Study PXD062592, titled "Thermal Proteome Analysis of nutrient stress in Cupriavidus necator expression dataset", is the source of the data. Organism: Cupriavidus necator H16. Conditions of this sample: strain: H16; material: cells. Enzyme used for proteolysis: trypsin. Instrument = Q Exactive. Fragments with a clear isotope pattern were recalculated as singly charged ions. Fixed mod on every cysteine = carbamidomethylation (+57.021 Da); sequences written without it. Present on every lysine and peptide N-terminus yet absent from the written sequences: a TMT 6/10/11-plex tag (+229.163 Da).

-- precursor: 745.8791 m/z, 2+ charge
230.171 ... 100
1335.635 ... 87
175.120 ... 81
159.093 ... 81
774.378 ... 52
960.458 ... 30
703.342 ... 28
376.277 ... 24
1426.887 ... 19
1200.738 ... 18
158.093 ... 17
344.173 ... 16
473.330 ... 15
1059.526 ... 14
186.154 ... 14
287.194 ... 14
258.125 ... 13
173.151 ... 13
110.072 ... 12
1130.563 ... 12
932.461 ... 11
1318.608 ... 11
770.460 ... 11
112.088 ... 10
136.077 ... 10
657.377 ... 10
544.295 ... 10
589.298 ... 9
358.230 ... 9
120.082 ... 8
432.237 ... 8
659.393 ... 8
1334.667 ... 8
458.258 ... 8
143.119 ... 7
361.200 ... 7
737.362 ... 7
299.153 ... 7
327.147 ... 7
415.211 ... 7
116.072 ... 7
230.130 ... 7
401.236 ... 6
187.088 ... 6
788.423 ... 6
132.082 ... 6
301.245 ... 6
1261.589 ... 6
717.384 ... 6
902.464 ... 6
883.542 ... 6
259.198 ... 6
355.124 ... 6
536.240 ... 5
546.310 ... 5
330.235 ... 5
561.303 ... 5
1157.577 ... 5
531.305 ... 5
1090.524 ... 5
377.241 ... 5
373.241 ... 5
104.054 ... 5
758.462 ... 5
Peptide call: GNGMNAWVAWR 99%
Modifications: only the fixed ones
Formula: C64[13C]4H100N19[15N]O16S
Mass error: -1.0 ppm
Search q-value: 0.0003
Protein: Lysozyme C (LYZ, P00698)
Taxon: Gallus gallus
Marked peaks:
230.171 ... 100 tag ion
1335.635 ... 87 unassigned
175.120 ... 81 y1
159.093 ... 81 imm(W)
774.378 ... 52 b6
960.458 ... 30 b7
703.342 ... 28 b5
376.277 ... 24 unassigned
1426.887 ... 19 unassigned
1200.738 ... 18 unassigned
158.093 ... 17 y1-NH3
344.173 ... 16 y2-NH3
473.330 ... 15 unassigned
1059.526 ... 14 b8
186.154 ... 14 unassigned
287.194 ... 14 b1
258.125 ... 13 int(AW)
173.151 ... 13 unassigned
110.072 ... 12 unassigned
1130.563 ... 12 b9
932.461 ... 11 a7
1318.608 ... 11 unassigned
770.460 ... 11 unassigned
112.088 ... 10 imm(R-NH3)
136.077 ... 10 unassigned
657.377 ... 10 unassigned
544.295 ... 10 unassigned
589.298 ... 9 b4
358.230 ... 9 unassigned
120.082 ... 8 unassigned
432.237 ... 8 y3
659.393 ... 8 unassigned
1334.667 ... 8 unassigned
458.258 ... 8 b3
143.119 ... 7 unassigned
361.200 ... 7 y2
737.362 ... 7 precursor-NH3++
299.153 ... 7 unassigned
327.147 ... 7 unassigned
415.211 ... 7 y3-NH3
116.072 ... 7 unassigned
230.130 ... 7 int(AW-CO)
401.236 ... 6 b2
187.088 ... 6 unassigned
788.423 ... 6 y6
132.082 ... 6 unassigned
301.245 ... 6 unassigned
1261.589 ... 6 unassigned
717.384 ... 6 y5
902.464 ... 6 y7
883.542 ... 6 unassigned
259.198 ... 6 a1
355.124 ... 6 unassigned
536.240 ... 5 unassigned
546.310 ... 5 unassigned
330.235 ... 5 unassigned
561.303 ... 5 a4
1157.577 ... 5 unassigned
531.305 ... 5 y4
1090.524 ... 5 y9
377.241 ... 5 unassigned
373.241 ... 5 a2
104.054 ... 5 imm(M)
758.462 ... 5 unassigned